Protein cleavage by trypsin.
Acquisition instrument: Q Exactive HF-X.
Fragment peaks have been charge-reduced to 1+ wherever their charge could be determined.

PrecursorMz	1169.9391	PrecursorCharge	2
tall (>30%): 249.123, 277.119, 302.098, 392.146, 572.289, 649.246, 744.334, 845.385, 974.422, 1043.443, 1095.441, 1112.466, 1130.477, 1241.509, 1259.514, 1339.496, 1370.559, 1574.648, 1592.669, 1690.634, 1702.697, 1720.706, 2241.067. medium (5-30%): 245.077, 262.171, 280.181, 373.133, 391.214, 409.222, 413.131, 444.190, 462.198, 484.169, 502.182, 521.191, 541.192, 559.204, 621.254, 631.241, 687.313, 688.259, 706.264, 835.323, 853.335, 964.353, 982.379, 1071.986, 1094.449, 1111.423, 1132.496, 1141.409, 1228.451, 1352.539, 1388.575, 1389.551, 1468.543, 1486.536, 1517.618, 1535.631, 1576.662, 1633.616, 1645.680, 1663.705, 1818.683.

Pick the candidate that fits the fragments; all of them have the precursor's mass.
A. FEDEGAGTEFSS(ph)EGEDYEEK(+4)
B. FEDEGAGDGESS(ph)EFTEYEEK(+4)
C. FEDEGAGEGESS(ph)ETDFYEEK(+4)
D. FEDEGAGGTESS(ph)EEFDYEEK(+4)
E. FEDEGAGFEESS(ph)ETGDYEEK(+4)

It is E, FEDEGAGFEESS(ph)ETGDYEEK(+4).

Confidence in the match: 95%
Fragment annotation: ED internal = 245.077; a2 = 249.123; y2-H2O = 262.171; b2 = 277.119; y2 = 280.181; DEG internal = 302.098; DEGA internal = 373.133; y3-H2O = 391.214; b3 = 392.146; y3 = 409.222; b4 = 521.191; y4 = 572.289; a6 = 621.254; b6-H2O = 631.241; b6 = 649.246; y5 = 687.313; b7-H2O = 688.259; b7 = 706.264; y6 = 744.334; b8-H2O = 835.323; y7 = 845.385; b8 = 853.335; b9-H2O = 964.353; y8 = 974.422; b9 = 982.379; y9-H3PO4 = 1043.443; b10 = 1111.423; y10-H3PO4 = 1130.477; y9 = 1141.409; y10 = 1228.451; y11-H3PO4 = 1259.514; y11-H2O = 1339.496; y12-H3PO4 = 1388.575; y12-H2O = 1468.543; y12 = 1486.536; y13-H3PO4 = 1535.631; y14-H3PO4 = 1592.669; y13 = 1633.616; y15-H3PO4 = 1663.705; y14 = 1690.634; y16-H3PO4 = 1720.706; y16 = 1818.683